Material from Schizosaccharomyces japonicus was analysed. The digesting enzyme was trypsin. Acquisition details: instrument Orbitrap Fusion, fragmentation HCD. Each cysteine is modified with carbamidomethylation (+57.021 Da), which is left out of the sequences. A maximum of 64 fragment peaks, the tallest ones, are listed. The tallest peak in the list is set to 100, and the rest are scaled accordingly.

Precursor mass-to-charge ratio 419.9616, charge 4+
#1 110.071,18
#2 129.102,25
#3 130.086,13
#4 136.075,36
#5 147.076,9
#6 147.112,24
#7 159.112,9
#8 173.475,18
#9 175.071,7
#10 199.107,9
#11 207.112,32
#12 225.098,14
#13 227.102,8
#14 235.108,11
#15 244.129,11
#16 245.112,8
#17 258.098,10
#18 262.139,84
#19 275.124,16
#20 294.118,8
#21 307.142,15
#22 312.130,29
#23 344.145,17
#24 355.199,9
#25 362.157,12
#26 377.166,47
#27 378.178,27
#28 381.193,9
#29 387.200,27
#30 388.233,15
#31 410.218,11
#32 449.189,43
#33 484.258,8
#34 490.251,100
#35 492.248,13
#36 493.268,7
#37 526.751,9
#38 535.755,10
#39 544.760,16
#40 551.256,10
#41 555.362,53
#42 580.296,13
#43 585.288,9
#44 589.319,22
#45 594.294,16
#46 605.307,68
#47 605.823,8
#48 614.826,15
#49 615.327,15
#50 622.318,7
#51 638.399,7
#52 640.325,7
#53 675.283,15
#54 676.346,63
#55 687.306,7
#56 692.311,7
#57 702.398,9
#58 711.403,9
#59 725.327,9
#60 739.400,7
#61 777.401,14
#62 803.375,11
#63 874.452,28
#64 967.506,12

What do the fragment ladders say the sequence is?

With m/z 419.9616 and charge 4+, the precursor has a neutral mass of 1675.817 Da.

y series, read from the C-terminus, starting from water plus a proton (19.018):
y1 147.112: +128.094 = K
y2 262.139: +115.027 = D
y3 377.166: +115.027 = D
y4 490.251: +113.085 = L/I
y5 589.319: +99.068 = V
y6 676.346: +87.027 = S
y7 777.401: +101.055 = T
y8 874.452: +97.051 = P
Whole peptide (MH+) minus the last y ion: 802.37 = unidentified residues

Reading from the N-terminal end, the b series starts at a proton (1.007):
b2 175.071: +174.064 = maybe S + S
b3 312.130: +137.059 = H
b4 449.189: +137.059 = H
b6 675.283: +226.094 = a gap, perhaps E + P
b7 803.375: +128.092 = K

Putting the steps together: [174.064]HH[226.094]KPTSVLDDK. This is not a full sequence. Any L could be I.

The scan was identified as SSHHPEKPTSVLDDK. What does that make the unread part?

- SS: calculated 174.064, observed 174.064
- PE: calculated 226.095, observed 226.094
Its calculated mass is 1675.817 Da, and the precursor gives 1675.817.

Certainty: confident
Peak identities:
imm(H) 110.071
y1-H2O+ 129.102
y1-NH3+ 130.086
a2+ 147.076
y1+ 147.112
b2+ 175.071
PT internal 199.107
b4++ 225.098
PE internal 227.102
y2-H2O+ 244.129
y2-NH3+ 245.112
y2+ 262.139
HH internal 275.124
b3-H2O+ 294.118
b3+ 312.130
LDD internal 344.145
PEK internal 355.199
SHH internal 362.157
y3+ 377.166
y11+++ 410.218
b4+ 449.189
y4+ 490.251
y9-NH3++ 493.268
b10-H2O++ 535.755
b10++ 544.760
b11-H2O++ 585.288
y5+ 589.319
b11++ 594.294
y11-H2O++ 605.823
y11++ 614.826
y11++ 13C 615.327
PEKPTS internal 640.325
b6+ 675.283
y6+ 676.346
y7+ 777.401
b7+ 803.375
y8+ 874.452